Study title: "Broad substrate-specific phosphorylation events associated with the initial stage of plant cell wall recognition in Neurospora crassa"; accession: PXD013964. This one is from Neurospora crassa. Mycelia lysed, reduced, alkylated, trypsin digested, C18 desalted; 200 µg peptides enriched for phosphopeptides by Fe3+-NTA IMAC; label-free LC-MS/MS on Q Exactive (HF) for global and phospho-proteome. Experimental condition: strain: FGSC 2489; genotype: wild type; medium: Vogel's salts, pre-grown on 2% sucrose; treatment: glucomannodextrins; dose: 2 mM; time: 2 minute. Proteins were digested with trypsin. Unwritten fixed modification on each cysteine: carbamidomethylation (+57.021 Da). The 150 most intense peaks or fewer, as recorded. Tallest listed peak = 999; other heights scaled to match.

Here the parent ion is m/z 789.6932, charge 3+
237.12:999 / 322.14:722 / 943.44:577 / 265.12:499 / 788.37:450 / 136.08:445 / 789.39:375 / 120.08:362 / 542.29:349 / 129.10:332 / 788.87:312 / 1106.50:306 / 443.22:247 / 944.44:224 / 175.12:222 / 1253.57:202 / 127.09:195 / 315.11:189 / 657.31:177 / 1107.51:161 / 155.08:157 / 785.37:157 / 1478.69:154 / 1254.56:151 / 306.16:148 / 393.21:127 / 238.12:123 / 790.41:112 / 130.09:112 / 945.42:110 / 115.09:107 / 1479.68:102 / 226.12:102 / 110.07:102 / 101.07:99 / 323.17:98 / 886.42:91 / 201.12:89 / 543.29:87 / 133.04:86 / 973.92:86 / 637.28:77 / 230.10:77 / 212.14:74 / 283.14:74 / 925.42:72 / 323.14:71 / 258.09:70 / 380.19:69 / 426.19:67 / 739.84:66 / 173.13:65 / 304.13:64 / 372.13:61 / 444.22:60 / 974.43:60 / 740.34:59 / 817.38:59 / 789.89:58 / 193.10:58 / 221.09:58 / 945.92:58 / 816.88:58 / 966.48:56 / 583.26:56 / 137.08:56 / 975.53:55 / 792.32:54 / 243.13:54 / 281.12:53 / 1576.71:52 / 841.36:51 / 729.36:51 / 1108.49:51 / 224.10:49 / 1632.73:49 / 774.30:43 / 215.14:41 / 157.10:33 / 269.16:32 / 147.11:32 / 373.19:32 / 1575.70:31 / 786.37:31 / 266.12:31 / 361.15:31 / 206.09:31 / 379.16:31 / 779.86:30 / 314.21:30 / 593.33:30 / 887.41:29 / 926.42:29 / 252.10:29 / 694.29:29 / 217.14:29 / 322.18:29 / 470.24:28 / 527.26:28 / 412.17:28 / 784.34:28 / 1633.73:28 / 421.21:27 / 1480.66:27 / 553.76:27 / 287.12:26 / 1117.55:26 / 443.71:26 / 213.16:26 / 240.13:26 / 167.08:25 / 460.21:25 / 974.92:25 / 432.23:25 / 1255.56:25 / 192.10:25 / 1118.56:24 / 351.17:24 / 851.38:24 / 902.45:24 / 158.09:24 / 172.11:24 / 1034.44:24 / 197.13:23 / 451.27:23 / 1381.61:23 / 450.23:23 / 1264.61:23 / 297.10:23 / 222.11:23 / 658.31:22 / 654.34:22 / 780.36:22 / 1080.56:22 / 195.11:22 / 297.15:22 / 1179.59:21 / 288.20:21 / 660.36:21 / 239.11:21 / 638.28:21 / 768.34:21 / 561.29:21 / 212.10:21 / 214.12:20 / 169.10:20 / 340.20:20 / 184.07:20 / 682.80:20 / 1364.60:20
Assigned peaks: 101.07 Q immonium, 110.07 H immonium, 120.08 F immonium, 127.09 internal-GP-CO, 129.10 internal-GV-CO, 133.04 C(cam) immonium, 136.08 Y immonium, 137.08 Y immonium+i, 155.08 internal-GP, 157.10 internal-GV, 158.09 y1-NH3, 175.12 y1, 193.10 internal-YG-CO, 195.11 internal-PP, 214.12 internal-GVG, 221.09 internal-YG, 222.11 y3^2, 226.12 internal-PQ, 230.10 internal-PC-CO, 237.12 a2, 238.12 a2+i, 258.09 internal-PC, 265.12 b2, 266.12 b2+i, 304.13 b3-H2O, 306.16 y2, 315.11 internal-GPC, 322.14 b3, 323.14 b3+i, 372.13 internal-GPCG, 373.19 internal-PQF, 380.19 internal-GPPQ, 393.21 a4, 412.17 internal-PCGP, 421.21 b4, 426.19 y3-NH3, 443.22 y3, 443.71 y7^2, 444.22 y3+i, 460.21 b5-H2O, 470.24 internal-PPQF, 542.29 y4, 543.29 y4+i, 553.76 y9^2, 637.28 internal-PCGPPQ, 638.28 internal-PCGPPQ+i, 657.31 y5, 658.31 y5+i, 682.80 y11-NH3^2, 739.84 y12^2, 740.34 y12^2+i, 768.34 y6-NH3, 779.86 y13-NH3^2, 780.36 y13-NH3^2+i, 785.37 y6, 786.37 y6+i, 792.32 b8, 816.88 y14^2, 817.38 y14^2+i, 886.42 y7, 925.42 y8-H2O, 926.42 y8-H2O+i, 943.44 y8, 944.44 y8+i, 945.42 y16^2, 945.92 y16^2+i, 973.92 y17^2, 974.43 y17^2+i, 974.92 y17^2+2i, 1106.50 y9, 1107.51 y9+i, 1253.57 y10, 1364.60 y11-NH3, 1381.61 y11, 1478.69 y12, 1479.68 y12+i, 1575.70 y13, 1576.71 y13+i, 1632.73 y14, 1633.73 y14+i
Peptide call: TYGVGPCGPPQFYGTQDVHMR (99%)
Mods: only the fixed ones
Monoisotopic mass: 2366.0572 Da
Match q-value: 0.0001
Protein's organism: Neurospora crassa